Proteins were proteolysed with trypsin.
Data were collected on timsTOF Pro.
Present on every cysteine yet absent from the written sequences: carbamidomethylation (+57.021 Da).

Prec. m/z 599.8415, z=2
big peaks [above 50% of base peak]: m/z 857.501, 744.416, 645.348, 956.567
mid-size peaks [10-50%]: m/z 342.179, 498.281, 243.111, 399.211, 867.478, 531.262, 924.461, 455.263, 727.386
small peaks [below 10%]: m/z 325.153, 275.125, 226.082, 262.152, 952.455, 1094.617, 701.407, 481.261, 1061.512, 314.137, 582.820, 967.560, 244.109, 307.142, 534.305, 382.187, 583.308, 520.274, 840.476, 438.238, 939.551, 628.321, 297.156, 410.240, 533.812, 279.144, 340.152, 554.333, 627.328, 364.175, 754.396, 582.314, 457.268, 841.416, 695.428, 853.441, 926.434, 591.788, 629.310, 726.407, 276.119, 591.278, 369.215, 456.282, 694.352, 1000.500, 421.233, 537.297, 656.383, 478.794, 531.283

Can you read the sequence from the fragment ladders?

Taking the precursor at m/z 599.8415 with its charge of 2+, we get a neutral mass of 1197.668 Da.

y ions read from the C-terminal end; the starting point is water plus a proton (19.018):
y2 262.152: +243.134 = possibly D + K, or R + S
y3 399.211: +137.059 = H
y4 498.281: +99.070 = V
y5 645.348: +147.067 = F
y6 744.416: +99.068 = V
y7 857.501: +113.085 = L/I
y8 956.567: +99.066 = V
Last y -> MH+ (whole peptide): 242.11 = possibly E + L/I, or N + Q

b-ion series, N-terminus onward, starting at 1.007 (a proton):
b2 243.111: +242.104 = possibly N + Q
b3 342.179: +99.068 = V
b4 455.263: +113.084 = L/I
b5 554.333: +99.070 = V
b6 701.407: +147.074 = F

From these steps alone: (242.104 Da)VLVFVH(243.134 Da). Mass does not tell L from I, so L stands for either.

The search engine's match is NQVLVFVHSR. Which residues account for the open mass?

242.104 Da is NQ, whose residues add up to 242.102.
243.134 Da is SR, whose residues add up to 243.133.
Peptide mass: 1197.662 Da (calculated).

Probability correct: 0.99
Peak annotations: y2 (262.15); y3 (399.21); y4 (498.28); y5 (645.35); y6 (744.42); y7 (857.50); y8 (956.57); y8(2+) (478.79); b2 (243.11); b3 (342.18); b4 (455.26); b5 (554.33); b6 (701.41); y3-NH3 (382.19); y4-NH3 (481.26); y5-NH3 (628.32); y6-H2O (726.41); y6-NH3 (727.39); y7-NH3 (840.48); y8-NH3 (939.55); y9-H2O(2+) (533.81); y9-NH3(2+) (534.31); b2-NH3 (226.08); b3-NH3 (325.15); b4-NH3 (438.24)